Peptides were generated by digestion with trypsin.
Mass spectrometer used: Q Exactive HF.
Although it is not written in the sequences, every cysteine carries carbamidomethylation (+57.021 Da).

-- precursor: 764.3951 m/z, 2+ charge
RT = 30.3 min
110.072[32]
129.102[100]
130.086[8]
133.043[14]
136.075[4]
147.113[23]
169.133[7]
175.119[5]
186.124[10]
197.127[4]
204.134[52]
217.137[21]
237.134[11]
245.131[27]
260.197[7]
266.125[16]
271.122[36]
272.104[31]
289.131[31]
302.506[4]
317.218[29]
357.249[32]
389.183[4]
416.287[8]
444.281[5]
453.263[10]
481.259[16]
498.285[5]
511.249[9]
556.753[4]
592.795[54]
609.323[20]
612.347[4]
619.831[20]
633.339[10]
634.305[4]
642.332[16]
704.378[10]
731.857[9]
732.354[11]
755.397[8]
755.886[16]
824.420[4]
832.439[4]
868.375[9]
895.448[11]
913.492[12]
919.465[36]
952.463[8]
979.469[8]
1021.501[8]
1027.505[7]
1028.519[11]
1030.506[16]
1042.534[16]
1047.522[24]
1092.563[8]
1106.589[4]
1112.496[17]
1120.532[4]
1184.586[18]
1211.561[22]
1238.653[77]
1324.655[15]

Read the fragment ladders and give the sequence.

A neutral mass of 1526.776 Da follows from the precursor at m/z 764.3951 with charge 2+.

Start at 19.018 (water plus a proton) and follow the y series from the C-terminus:
y1 147.113: +128.095 = K
y2 204.134: +57.021 = G
y3 317.218: +113.084 = L/I
y4 416.287: +99.069 = V
y6 633.339: +217.052 = a gap that fits C(+57.02) + G (order open)
y7 704.378: +71.039 = A
y8 832.439: +128.061 = Q
y9 919.465: +87.026 = S
y10 1047.522: +128.057 = Q
y11 1184.586: +137.064 = H
The last y ion falls 343.20 short of MH+, which corresponds to a gap that this step does not resolve

b series | from N-terminus | start H+ (1.007):
b2 245.131: +244.124 = a gap that fits F + P, or L/I + M (order open)
b4 481.259: +236.128 = a gap that fits H + V (order open)
b5 609.323: +128.064 = Q
b7 824.420: +215.097 = a gap that fits N + T, or Q + S (order open)
b8 895.448: +71.028 = A
b9 952.463: +57.015 = G
b10 1112.496: +160.033 = C(+57.02)
b11 1211.561: +99.065 = V
b12 1324.655: +113.094 = L/I
Gap from the last b ion to MH+ - H2O: 185.12 = a gap that fits G + K (order open)

b 245.131 plus y 1184.586 differs from the neutral mass plus two protons by 99.07 = V

Together the steps give <244.124>VHQSQAGCVLGK, with each open stretch written as its mass. Each L may be isoleucine.

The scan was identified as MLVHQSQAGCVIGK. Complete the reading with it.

Gap 244.124 -> ML (244.125)
Calculated mass 1526.770 Da; observed 1526.776 Da.

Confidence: 99%
Annotation:
* 147.11 = y1
* 204.13 = y2
* 317.22 = y3
* 416.29 = y4
* 633.34 = y6
* 704.38 = y7
* 832.44 = y8
* 919.47 = y9
* 1047.52 = y10
* 1184.59 = y11
* 592.80 = y11(2+)
* 642.33 = y12(2+)
* 245.13 = b2
* 481.26 = b4
* 609.32 = b5
* 824.42 = b7
* 895.45 = b8
* 952.46 = b9
* 1112.50 = b10
* 556.75 = b10(2+)
* 1211.56 = b11
* 1324.66 = b12
* 129.10 = y1-H2O
* 130.09 = y1-NH3
* 186.12 = y2-H2O
* 1030.51 = y10-NH3
* 217.14 = a2
* 453.26 = a4
* 755.40 = precursor-H2O(2+)
* 755.89 = precursor-NH3(2+)
* 237.13 = internal VH
* 266.13 = internal HQ
* 110.07 = imm(H)
* 133.04 = imm(C(cam))